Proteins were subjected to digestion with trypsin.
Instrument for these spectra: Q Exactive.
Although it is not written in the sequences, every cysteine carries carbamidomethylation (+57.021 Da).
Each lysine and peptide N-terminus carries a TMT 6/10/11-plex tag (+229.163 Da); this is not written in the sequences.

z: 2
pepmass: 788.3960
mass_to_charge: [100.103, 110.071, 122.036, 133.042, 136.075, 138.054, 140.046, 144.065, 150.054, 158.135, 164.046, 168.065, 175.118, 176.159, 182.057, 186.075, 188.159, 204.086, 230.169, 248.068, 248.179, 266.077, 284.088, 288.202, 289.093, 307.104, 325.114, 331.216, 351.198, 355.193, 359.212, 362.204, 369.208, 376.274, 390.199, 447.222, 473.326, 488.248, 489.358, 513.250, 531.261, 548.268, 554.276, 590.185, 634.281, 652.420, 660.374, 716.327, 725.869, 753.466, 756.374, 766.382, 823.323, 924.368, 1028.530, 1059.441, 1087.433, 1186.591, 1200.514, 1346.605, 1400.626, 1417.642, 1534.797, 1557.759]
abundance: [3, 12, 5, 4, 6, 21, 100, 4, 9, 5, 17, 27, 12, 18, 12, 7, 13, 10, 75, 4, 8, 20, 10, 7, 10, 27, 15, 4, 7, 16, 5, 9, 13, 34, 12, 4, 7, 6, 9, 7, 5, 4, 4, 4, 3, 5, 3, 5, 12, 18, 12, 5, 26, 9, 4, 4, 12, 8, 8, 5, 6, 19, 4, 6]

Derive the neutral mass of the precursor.
1574.777 Da, found by subtracting 1.00728 from the m/z and multiplying the difference by 2.

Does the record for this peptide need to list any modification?
No.

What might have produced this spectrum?
CGTCDTYLK (99%)

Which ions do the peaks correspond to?
ion	m/z
imm. C(cam)	133.042
imm. Y	136.075
tag ion	230.169
a1	362.204
y1	376.274
b1	390.199
b2	447.222
y2	489.358
b3	548.268
y3	652.420
y4	753.466
b5	823.323
b6	924.368
y6	1028.530
a7	1059.441
b7	1087.433
y8	1186.591
b8	1200.514